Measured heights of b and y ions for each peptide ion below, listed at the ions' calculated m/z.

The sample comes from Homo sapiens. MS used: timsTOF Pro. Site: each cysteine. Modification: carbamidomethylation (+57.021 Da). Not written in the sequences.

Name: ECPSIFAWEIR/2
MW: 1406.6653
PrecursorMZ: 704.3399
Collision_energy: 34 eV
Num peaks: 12
288.2030 35 y2
290.0805 26 b2
417.2456 21 y3
474.1653 7 b4
587.2494 20 b5
603.3250 44 y4
674.3621 44 y5
734.3178 26 b6
821.4304 100 y6
934.5145 21 y7
1021.5466 18 y8
1118.5994 13 y9

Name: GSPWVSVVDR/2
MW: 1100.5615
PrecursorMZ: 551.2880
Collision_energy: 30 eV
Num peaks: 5
527.2612 46 b5
575.3148 100 y5
674.3832 92 y6
860.4625 53 y7
957.5153 20 y8

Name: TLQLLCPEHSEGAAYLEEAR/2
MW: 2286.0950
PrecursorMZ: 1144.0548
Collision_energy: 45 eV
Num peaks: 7
343.1976 44 b3
375.1987 56 y3
456.2816 100 b4
569.3657 74 b5
955.4918 29 b8
979.4843 28 y9
1108.5270 39 y10

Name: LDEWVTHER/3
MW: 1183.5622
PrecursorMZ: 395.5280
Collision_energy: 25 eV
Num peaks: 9
304.1616 32 y2
414.2116 76 y6++
441.2112 38 b7++
441.2205 43 y3
536.2463 66 y8++
542.2681 100 y4
544.2402 85 b4
641.3365 40 y5
827.4159 70 y6

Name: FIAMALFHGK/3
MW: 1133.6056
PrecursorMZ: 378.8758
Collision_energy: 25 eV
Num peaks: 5
341.1932 78 y3
463.2374 100 b4
601.3456 56 y5
672.3828 82 y6
874.4604 72 y8

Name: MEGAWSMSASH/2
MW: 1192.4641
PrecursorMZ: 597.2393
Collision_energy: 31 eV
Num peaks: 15
243.1088 75 y2
261.0904 43 b2
314.1459 48 y3
318.1118 100 b3
389.1489 56 b4
401.1779 62 y4
532.2184 34 y5
575.2283 41 b5
619.2504 95 y6
662.2603 14 b6
793.3008 33 b7
805.3298 80 y7
876.3669 52 y8
933.3883 73 y9
1062.4309 25 y10

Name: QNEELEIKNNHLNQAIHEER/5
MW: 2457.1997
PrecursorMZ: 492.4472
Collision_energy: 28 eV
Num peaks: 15
285.6352 73 y4++
304.1616 27 y2
433.2041 48 y3
441.7250 95 y7++
498.7465 51 y8++
501.1940 58 b4
555.2885 42 y9++
570.2631 100 y4
680.8395 85 y11++
683.3471 26 y5
754.3842 56 y6
882.4428 51 y7
888.4372 29 b15++
996.4857 42 y8
1109.5698 29 y9

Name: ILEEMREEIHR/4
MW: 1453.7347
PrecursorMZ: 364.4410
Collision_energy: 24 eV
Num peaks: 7
356.2180 63 b3
420.2278 54 y6++
485.7480 73 y7++
550.2693 100 y8++
554.3045 33 y4
614.7906 84 y9++
683.3471 62 y5

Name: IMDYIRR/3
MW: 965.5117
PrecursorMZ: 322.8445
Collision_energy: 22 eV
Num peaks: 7
304.1874 100 y4++
331.2201 73 y2
361.7008 98 y5++
427.2211 69 y6++
444.3041 85 y3
607.3674 77 y4
722.3944 52 y5

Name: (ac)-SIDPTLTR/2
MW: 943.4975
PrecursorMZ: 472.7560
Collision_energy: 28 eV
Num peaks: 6
358.1609 100 b3
490.2984 54 y4
556.2613 59 b5
587.3511 76 y5
702.3781 85 y6
815.4622 63 y7

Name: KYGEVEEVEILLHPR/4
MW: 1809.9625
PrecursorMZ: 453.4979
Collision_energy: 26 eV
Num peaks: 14
272.1717 100 y2
349.1870 62 b3
409.2306 61 y3
439.2664 55 y7++
478.2296 33 b4
522.3147 39 y4
553.3218 39 y9++
577.2980 13 b5
635.3987 51 y5
706.3406 49 b6
748.4828 18 y6
760.4094 27 y13++
835.3832 35 b7
877.5254 33 y7